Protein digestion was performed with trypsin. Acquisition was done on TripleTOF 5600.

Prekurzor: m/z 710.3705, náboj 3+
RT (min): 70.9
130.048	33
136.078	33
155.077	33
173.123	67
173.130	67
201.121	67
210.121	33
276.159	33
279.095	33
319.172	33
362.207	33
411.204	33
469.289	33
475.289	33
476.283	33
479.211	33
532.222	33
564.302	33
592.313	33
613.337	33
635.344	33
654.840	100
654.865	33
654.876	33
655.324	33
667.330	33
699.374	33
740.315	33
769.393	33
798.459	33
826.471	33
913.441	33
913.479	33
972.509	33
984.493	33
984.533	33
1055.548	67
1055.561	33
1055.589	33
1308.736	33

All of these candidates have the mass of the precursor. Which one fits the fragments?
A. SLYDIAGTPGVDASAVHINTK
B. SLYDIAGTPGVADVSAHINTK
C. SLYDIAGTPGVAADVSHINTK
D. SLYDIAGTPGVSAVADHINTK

Option C: SLYDIAGTPGVAADVSHINTK. Matches (b and y ions) = 7 for A, 8 for B, 11 for C and 7 for D.

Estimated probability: 99%
Explained peaks: 136.078 imm(Y); 173.130 a2; 201.121 b2; 362.207 y3; 475.289 y4; 479.211 b4; 654.840 y13²⁺; 699.374 y6; 769.393 y16²⁺; 798.459 y7; 913.479 y8; 984.493 y9; 1055.548 y10